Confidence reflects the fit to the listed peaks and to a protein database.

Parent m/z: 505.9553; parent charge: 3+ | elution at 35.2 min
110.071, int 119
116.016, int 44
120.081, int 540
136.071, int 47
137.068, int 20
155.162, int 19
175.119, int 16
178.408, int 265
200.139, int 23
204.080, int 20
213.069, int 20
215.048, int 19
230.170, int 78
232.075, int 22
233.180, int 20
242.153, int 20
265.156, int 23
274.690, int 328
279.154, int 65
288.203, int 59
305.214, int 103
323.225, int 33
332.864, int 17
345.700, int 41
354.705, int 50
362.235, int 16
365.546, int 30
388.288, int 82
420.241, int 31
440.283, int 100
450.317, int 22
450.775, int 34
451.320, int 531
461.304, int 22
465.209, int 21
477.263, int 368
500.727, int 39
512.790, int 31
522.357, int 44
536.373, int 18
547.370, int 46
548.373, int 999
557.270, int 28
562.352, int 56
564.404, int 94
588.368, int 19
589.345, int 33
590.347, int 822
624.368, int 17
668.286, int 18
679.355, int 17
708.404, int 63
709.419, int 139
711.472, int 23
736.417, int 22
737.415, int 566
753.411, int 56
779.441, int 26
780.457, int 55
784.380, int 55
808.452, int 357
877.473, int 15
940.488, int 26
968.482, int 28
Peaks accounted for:
  451.320 y1
  548.373 y2
  274.690 y2^2
  708.404 y3
  354.705 y3^2
  779.441 y4
  362.235 b1
  477.263 b2
  590.347 b3
  737.415 b4
  808.452 b5
  968.482 b6
  562.352 a3
  709.419 a4
  780.457 a5
  940.488 a6
  204.080 internal-AC(+57.02)-CO
  232.075 internal-AC(+57.02)
  120.081 Imm-F
  305.214 cleaved tag
Possible sequences:
#1 (+304.21)-GDLFAC(+57.02)PK(+304.21) | confident
Modified residues: a TMTpro tag on the N-terminus, carbamidomethylation on C6 and a TMTpro tag on K8; Error: +1.9 ppm; Cleavages seen: 7 of 7; Source protein: ADP-ribose glycohydrolase OARD1 (OARD1, Q9Y530); Protein's organism: Homo sapiens; Neutral mass: 1514.844 Da; Residues the ladder does not order: none

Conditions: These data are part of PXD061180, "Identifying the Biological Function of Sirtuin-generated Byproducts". Species sampled: Homo sapiens. Experimental condition: strain: HCT116; material: cell lysate; extract: soluble fraction after 48-58 °C heat gradient; multiplexed treatments: water control, O-acetyl-ADP-ribose, ADP-ribose, nicotinamide, NAD, AMP (1 mM each). enzyme=trypsin. Fragmentation was carried out by HCD, with Orbitrap Fusion Lumos as the instrument.